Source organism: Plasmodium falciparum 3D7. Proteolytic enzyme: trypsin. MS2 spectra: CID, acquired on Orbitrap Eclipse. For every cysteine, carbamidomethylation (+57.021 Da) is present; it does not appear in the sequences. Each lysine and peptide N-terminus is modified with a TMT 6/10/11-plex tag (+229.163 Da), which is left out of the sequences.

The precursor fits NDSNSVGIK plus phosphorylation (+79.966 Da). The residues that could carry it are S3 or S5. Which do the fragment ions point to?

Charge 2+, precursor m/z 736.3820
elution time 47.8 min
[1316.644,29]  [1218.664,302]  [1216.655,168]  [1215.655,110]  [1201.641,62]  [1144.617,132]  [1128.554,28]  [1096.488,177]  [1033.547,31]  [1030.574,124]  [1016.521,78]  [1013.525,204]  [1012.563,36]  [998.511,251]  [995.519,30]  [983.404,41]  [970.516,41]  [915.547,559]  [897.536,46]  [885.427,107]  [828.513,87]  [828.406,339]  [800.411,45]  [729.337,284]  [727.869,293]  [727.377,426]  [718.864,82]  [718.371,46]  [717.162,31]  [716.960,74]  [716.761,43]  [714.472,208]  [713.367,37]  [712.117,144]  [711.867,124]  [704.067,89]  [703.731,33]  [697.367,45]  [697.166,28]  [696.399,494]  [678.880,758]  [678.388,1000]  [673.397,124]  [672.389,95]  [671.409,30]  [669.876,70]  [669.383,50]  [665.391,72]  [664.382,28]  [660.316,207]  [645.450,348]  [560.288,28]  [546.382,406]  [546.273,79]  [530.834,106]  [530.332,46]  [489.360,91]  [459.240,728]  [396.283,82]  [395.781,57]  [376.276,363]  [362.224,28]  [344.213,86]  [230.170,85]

Site: S5. Peptide: NDSNS[Phospho]VGIK. S5, not S3, is consistent with b3 at 546.273 and b4 at 660.316.

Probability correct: 99%
Peaks accounted for:
* 459.240 = b2
* 915.547 = y7-H3PO4
* 727.377 = precursor-H2O^2
* 546.382 = y3
* 376.276 = y1
* 645.450 = y4
* 828.406 = b6-H3PO4
* 727.869 = precursor-NH3^2
* 729.337 = b5-H3PO4
* 998.511 = b8-H3PO4
* 714.472 = y5-H3PO4
* 660.316 = b4
* 1013.525 = y7
* 1096.488 = b8
* 1030.574 = y8-H3PO4
* 885.427 = b7-H3PO4
* 489.360 = y2
* 828.513 = y6-H3PO4
* 344.213 = b1
* 230.170 = whole tag
* 546.273 = b3
* 983.404 = b7
* 995.519 = y7-H2O
* 1128.554 = y8